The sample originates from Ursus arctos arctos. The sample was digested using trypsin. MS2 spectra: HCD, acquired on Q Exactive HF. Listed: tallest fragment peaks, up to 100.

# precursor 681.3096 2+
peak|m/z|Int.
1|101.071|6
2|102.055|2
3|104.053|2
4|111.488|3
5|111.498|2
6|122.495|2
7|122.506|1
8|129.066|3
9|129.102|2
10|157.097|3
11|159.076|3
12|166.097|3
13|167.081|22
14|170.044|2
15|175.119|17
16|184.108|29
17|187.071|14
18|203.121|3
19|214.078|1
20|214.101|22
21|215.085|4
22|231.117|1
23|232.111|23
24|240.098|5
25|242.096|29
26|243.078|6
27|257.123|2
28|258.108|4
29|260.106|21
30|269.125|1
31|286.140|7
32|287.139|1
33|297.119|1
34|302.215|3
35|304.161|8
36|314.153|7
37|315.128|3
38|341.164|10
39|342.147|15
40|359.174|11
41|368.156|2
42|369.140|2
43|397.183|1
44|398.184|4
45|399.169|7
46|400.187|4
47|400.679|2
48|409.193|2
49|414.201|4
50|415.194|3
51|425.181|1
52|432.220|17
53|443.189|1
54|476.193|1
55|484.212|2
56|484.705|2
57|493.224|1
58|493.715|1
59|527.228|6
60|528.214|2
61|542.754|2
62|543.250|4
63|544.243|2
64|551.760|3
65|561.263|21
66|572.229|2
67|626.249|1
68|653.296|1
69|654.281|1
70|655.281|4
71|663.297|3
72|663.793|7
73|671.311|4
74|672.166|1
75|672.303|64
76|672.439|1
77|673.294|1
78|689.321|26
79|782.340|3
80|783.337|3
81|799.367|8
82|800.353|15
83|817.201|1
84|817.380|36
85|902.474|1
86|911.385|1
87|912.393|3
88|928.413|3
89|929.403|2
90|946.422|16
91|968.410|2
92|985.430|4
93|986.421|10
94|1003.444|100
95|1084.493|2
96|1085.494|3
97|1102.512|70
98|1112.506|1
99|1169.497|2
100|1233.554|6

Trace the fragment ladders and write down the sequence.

Since the precursor at m/z 681.3096 has charge 2+, its neutral mass is 1360.605 Da.

Beginning at water plus a proton (19.018), read the y ions from the C-terminus:
y1 175.119: +156.101 = R
y2 304.161: +129.042 = E
y3 432.220: +128.059 = Q
y4 561.263: +129.043 = E
y5 689.321: +128.058 = Q
y6 817.380: +128.059 = Q
y7 946.422: +129.042 = E
y8 1003.444: +57.022 = G
y9 1102.512: +99.068 = V
y10 1233.554: +131.042 = M
Between the last y ion and the whole peptide (MH+): 128.06 = Q

b-ion ladder, read starting at the N-terminus, from a single proton (1.007):
b2 260.106: +259.099 = a gap consistent with C(+57.02) + V, or M + Q
b3 359.174: +99.068 = V
b? 673.294: +314.120 = a gap consistent with Q + W

The matching peptide is QMVGEQQEQER; 1360.604 Da is its calculated mass.

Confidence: secure, 99%
Explained peaks:
1003.444: y8
1102.512: y9
672.303: prec-H2O++
817.380: y6
242.096: b2-H2O
689.321: y5
232.111: a2
561.263: y4
260.106: b2
175.119: y1
432.220: y3
946.422: y7
800.353: y6-NH3
342.147: b3-NH3
187.071: internal-GE
359.174: b3
986.421: y8-NH3
341.164: b3-H2O
304.161: y2
799.367: y6-H2O
286.140: internal-VGE
399.169: b4-NH3
101.071: a1
1233.554: y10
527.228: b5-H2O
243.078: b2-NH3
240.098: internal-EQ-H2O
985.430: y8-H2O
400.187: y6-H2O++
655.281: b6-H2O
414.201: internal-VGEQ
543.250: y4-H2O
671.311: y5-H2O
258.108: internal-EQ
398.184: b4-H2O
315.128: internal-GEQ
1085.494: y9-NH3
551.760: y9++
928.413: y7-H2O
157.097: internal-VG
203.121: internal-MV-CO
415.194: y3-NH3
912.393: b8-H2O
159.076: internal-GE-CO
528.214: b5-NH3
929.403: y7-NH3
257.123: internal-QQ
129.102: internal-VG-CO
102.055: immonium E
1169.497: b10-H2O
400.679: y6-NH3++
1084.493: y9-H2O
409.193: y6++
104.053: immonium M
542.754: y9-H2O++
493.715: y8-NH3++
673.294: b6
297.119: internal-GEQ-H2O
443.189: internal-GEQQ
493.224: y8-H2O++
231.117: internal-MV